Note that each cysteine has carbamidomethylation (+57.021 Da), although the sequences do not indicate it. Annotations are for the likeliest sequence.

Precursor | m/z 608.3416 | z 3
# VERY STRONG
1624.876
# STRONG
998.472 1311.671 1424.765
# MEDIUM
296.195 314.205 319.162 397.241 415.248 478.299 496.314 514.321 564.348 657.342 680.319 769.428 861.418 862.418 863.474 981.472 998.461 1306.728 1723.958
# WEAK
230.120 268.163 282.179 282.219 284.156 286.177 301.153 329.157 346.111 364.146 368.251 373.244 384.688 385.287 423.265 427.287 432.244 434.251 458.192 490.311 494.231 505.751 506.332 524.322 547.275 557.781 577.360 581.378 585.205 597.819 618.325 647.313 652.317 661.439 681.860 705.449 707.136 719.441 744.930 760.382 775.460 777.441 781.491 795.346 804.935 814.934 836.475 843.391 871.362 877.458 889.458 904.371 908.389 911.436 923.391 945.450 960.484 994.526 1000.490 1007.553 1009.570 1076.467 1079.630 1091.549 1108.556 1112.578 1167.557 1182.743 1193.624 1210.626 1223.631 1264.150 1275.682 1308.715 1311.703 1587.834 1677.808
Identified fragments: 296.20: b3, 397.24: b4, 423.27: y7(2+), 863.47: b8, 960.48: b9-H2O, 1308.72: y11-NH3, 1624.88: y14, 1723.96: y15
Rank 1: VVPTTDHIDTEKLKAR
Reliability: more likely than not, 65%

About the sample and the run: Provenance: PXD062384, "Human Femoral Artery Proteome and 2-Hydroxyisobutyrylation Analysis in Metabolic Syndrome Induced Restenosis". The biological material was derived from Homo sapiens. Proteins were digested with trypsin. Measurements were performed with timsTOF Pro as the instrument. Charge deconvolution was applied to those fragments whose charge was readable.